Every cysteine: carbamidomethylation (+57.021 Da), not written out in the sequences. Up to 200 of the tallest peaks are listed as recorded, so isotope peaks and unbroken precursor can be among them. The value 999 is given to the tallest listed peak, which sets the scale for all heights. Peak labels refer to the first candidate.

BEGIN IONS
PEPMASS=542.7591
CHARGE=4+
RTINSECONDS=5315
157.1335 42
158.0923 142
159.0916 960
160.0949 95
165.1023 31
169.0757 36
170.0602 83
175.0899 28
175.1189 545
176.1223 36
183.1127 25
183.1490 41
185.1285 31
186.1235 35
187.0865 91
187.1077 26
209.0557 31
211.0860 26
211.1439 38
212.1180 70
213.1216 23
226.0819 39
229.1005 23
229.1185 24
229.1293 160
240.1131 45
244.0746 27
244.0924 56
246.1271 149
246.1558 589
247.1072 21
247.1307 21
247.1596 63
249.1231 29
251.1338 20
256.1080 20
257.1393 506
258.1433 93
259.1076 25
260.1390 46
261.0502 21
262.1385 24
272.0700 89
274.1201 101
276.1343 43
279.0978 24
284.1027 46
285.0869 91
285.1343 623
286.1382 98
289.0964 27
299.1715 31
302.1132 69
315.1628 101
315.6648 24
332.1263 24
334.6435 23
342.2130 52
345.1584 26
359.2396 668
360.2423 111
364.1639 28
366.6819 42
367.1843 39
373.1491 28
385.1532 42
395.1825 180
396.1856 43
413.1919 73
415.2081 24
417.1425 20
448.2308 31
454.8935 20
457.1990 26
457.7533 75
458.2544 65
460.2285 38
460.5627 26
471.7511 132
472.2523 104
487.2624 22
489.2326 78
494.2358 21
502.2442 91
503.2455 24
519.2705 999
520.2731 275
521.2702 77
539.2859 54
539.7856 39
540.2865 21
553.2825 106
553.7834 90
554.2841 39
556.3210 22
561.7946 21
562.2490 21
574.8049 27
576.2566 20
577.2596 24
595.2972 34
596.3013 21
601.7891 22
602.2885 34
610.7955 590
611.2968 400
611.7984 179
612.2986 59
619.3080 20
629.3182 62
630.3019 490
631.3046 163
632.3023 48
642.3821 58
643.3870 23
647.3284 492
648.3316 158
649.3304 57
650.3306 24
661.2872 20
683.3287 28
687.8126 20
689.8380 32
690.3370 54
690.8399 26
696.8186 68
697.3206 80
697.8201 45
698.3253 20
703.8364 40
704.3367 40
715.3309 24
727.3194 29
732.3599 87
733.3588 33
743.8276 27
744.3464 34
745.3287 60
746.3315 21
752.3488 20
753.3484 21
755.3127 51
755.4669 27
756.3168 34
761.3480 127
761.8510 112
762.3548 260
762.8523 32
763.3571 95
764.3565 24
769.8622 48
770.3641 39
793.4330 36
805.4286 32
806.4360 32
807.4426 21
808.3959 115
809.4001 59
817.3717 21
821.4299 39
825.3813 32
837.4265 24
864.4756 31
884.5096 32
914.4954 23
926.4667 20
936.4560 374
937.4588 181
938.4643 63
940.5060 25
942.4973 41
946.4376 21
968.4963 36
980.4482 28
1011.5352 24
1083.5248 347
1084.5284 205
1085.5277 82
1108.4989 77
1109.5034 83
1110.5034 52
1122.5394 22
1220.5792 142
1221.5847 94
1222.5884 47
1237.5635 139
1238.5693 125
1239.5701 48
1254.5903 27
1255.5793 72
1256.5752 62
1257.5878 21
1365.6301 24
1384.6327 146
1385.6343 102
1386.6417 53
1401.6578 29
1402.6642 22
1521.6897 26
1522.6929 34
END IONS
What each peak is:
* 175.12 = y1
* 246.16 = y2
* 359.24 = y3
* 519.27 = y4
* 260.14 = y4^2+
* 647.33 = y5
* 762.35 = y6
* 285.13 = b2
* 413.19 = b3
* 576.26 = b4
* 732.36 = b5
* 366.68 = b5^2+
* 415.21 = b6^2+
* 942.50 = b7
* 471.75 = b7^2+
* 553.28 = b8^2+
* 1220.58 = b9
* 610.80 = b9^2+
* 703.84 = b10^2+
* 1521.69 = b11
* 761.35 = b11^2+
* 825.38 = b12^2+
* 158.09 = y1-17
* 229.13 = y2-17
* 342.21 = y3-17
* 502.24 = y4-17
* 630.30 = y5-17
* 744.35 = y6-18
* 745.33 = y6-17
* 395.18 = b3-18
* 715.33 = b5-17
* 601.79 = b9-18^2+
* 602.29 = b9-17^2+
* 752.35 = b11-18^2+
* 257.14 = a2
* 914.50 = a7
* 157.13 = int. LA-28
* 183.15 = int. PL-28
* 185.13 = int. LA
* 211.14 = int. PL
* 244.09 = int. DQ
* 246.13 = int. CL-28
* 274.12 = int. CL
* 276.13 = int. FQ
* 279.10 = int. YD
* 289.10 = int. QC
* 302.11 = int. DW
* 345.16 = int. CLA
* 417.14 = int. DWD
* 448.23 = int. QYR
* 489.23 = int. PLYD
* 595.30 = int. FQYR
* 159.09 = Imm-W
* 160.09 = Imm-W M+1
* 176.12 = y1 M+1
* 247.13 = int. CL-28 M+1
* 247.16 = y2 M+1
* 258.14 = a2 M+1
* 286.14 = b2 M+1
* 360.24 = y3 M+1
* 367.18 = b5^2+ M+1
* 396.19 = b3-18 M+1
* 472.25 = b7^2+ M+1
* 503.25 = y4-17 M+1
* 520.27 = y4 M+1
* 553.78 = b8^2+ M+1
* 554.28 = b8^2+ M+2
* 596.30 = int. FQYR M+1
* 611.30 = b9^2+ M+1
* 611.80 = b9^2+ M+2
* 612.30 = b9^2+ M+3
* 631.30 = y5-17 M+1
* 632.30 = y5-17 M+2
* 648.33 = y5 M+1
* 649.33 = y5 M+2
* 650.33 = y5 M+3
* 704.34 = b10^2+ M+1
* 733.36 = b5 M+1
* 746.33 = y6-17 M+1
* 761.85 = b11^2+ M+1
* 763.36 = y6 M+1
* 764.36 = y6 M+2
* 1221.58 = b9 M+1
* 1222.59 = b9 M+2
* 1522.69 = b11 M+1
Shortlist:
#1 HFQYRPLYDWDQCLAR | secure
Elemental formula: C99H138N28O26S; Error: +0.7 ppm; Share of listed intensity explained: 68%; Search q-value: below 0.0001; Neutral mass: 2167.007 Da

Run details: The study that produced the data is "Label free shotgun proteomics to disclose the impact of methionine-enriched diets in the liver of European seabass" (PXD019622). This one is from Dicentrarchus labrax. Sample details: material: liver; time: 85 days of feeding. The protease used was trypsin. Spectrometer: Q Exactive.